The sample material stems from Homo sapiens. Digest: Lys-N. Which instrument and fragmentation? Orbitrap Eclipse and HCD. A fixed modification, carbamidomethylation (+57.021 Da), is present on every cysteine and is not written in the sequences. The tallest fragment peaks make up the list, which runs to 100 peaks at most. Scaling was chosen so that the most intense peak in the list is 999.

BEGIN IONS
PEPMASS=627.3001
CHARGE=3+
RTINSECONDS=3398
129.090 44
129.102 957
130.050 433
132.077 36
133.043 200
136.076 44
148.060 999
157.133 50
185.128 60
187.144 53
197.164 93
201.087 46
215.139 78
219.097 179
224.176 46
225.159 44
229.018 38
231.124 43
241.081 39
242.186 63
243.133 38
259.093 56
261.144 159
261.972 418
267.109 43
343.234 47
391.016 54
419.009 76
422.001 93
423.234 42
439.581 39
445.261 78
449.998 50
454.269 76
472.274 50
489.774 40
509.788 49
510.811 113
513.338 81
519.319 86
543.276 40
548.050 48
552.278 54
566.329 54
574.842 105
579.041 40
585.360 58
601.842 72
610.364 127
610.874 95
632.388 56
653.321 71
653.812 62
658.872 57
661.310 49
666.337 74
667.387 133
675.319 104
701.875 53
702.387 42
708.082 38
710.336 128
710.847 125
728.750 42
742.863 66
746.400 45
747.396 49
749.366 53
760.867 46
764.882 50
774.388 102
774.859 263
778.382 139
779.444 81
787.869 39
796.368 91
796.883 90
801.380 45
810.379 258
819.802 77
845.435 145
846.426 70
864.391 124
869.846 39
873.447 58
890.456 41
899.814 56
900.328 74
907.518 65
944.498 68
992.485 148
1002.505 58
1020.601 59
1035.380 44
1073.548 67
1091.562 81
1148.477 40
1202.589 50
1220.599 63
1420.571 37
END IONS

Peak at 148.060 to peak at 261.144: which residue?
Peak-to-peak difference 113.084; matches leucine or isoleucine (L/I), residue mass 113.084.

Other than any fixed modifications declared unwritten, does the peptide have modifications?
Yes. Reportable: oxidation on M11.

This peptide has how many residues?
Residue count: 16.

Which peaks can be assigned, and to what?
148.060 [y(1) +E], 261.144 [y(2) +L], 343.234 [b(3) +KTL], 472.274 [b(4) +E], 585.360 [b(5) +I], 653.321 [b(11)(2+)], 710.336 [b(12)(2+) +N], 774.859 [b(13)(2+) +E], 810.379 [b(14)(2+) +A], 130.050 [y(1)-H2O], 243.133 [y(2)-H2O], 1148.477 [y(10)-H2O], 454.269 [b(4)-H2O], 801.380 [b(14)-H2O(2+)], 133.043 [imm. C(cam)]

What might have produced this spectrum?
KTLEIEACRGM[Oxidation]NEALE
Confidence: 0.85
Competing matches: KLTEIEACRGM[Oxidation]NEALE, probability 0.10
Two adjacent residues could be the other way round.

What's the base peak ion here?
Identity of m/z 148.060: y(1) - the last residue (E), charge 1+.

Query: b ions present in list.
b3, b4, b5, b11, b12, b13 and b14.

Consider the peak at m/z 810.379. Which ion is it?
m/z 810.379, ion b(14)(2+), the first 14 residues (KTLEIEACRGMNEA), charge 2+.

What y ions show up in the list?
y1 and y2.